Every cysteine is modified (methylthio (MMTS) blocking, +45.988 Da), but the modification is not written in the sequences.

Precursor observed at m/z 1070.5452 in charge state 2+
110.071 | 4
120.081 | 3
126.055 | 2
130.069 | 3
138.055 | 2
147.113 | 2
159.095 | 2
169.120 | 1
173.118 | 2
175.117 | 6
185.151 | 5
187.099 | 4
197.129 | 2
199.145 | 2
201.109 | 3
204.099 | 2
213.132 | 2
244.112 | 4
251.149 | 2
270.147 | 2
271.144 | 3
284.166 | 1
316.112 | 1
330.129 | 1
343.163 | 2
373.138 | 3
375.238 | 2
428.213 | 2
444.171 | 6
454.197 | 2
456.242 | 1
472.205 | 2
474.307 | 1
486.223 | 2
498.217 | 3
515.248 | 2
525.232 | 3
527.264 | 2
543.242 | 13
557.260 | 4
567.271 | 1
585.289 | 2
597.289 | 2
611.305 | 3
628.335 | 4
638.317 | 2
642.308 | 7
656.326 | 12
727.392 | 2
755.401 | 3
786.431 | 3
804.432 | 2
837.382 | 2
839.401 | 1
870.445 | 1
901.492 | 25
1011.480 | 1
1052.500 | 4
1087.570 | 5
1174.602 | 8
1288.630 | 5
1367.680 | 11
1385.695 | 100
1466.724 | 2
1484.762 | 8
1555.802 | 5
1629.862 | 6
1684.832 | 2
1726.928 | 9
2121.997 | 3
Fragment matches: 175.117 [y_1]; 375.238 [y_3]; 474.307 [y_4]; 804.432 [y_6]; 901.492 [y_7]; 1087.570 [y_8]; 1174.602 [y_9]; 1288.630 [y_10]; 1385.695 [y_11]; 1484.762 [y_12]; 1555.802 [y_13]; 1684.832 [y_14]; 456.242 [b_5]; 585.289 [b_6]; 656.326 [b_7]; 755.401 [b_8]; 786.431 [y_6-H2O]; 1367.680 [y_11-H2O]; 567.271 [b_6-H2O]; 638.317 [b_7-H2O]; 197.129 [internal VP]; 316.112 [internal GEE]; 330.129 [internal EEA]; 343.163 [internal VGGE]; 373.138 [internal GGEE]; 527.264 [internal PW[+15.9949]QV]; 159.095 [W immonium]
Rank 1: IVGGEEAVPNSWPW[+15.9949]QVSLR [moderate, 70%]
Neutral mass: 2139.076 Da

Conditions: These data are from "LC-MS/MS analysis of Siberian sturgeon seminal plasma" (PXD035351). Origin (species): Acipenser baerii. The sample: material: seminal plasma; treatment: LH-RH injection. The proteins were cleaved with trypsin. Analysis was carried out on Orbitrap Exploris 480.